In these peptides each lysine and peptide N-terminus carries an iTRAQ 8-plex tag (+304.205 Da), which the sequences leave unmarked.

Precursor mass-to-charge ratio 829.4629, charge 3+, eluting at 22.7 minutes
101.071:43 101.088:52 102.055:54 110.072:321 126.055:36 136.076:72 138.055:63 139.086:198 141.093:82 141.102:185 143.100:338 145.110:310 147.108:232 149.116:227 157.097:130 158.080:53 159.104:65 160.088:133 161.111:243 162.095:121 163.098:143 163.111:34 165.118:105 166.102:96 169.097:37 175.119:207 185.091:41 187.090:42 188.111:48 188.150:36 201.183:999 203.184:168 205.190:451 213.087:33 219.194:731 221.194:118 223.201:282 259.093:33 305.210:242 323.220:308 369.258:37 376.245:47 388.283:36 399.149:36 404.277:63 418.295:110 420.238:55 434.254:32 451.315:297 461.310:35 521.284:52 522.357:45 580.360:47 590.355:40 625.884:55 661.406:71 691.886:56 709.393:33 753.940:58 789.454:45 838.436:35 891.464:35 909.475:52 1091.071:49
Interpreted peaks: y_1 (451.315), y_2 (580.360), y_3 (709.393), y_4 (838.436), y_5 (909.475), b_1(2+) (369.258), b_3(2+) (461.310), b_5(2+) (590.355), b_6(2+) (625.884), b_7(2+) (661.406), b_9(2+) (753.940), b_10(2+) (789.454), y_5-H2O (891.464), immonium E (102.055), intact tag (305.210)
Candidate peptides:
1) KALEEAAANAAEEEK [0.90]
Mods: only the fixed ones
Chemical formula: C86[13C]21H180N27[15N]3O36
Calculated monoisotopic mass: 2485.3792 Da
Intensity explained: 13%
Backbone bonds with an ion: 11 of 14
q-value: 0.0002
From protein: Switch-associated protein 70 (A0A3Q1EYH4)
Location: 359-373
Protein's organism: Acanthochromis polyacanthus
Neutral mass: 2485.367 Da

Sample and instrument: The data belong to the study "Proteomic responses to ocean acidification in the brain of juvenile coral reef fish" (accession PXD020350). The sample originates from Acanthochromis polyacanthus. The study examines how elevated CO2 (short-term, long-term developmental and inter-generational exposure) affects the brain proteome of 5-week-old juvenile spiny damselfish whose parents were either behaviourally sensitive or tolerant to elevated CO2. Pools of three brains per treatment and parental phenotype were labelled with iTRAQ 8-plex, giving two experiments (two family lines) each mixing four CO2 treatments for two parental phenotypes. Conditions of this sample: material: whole brain; time: juvenile, 5 weeks old; extract: protein, tryptic peptides, SCX fractionated; mixed channels: control and elevated CO2 (short-term, long-term, inter-generational) for sensitive and tolerant parental phenotypes. The digesting enzyme was trypsin. Which instrument? Q Exactive HF.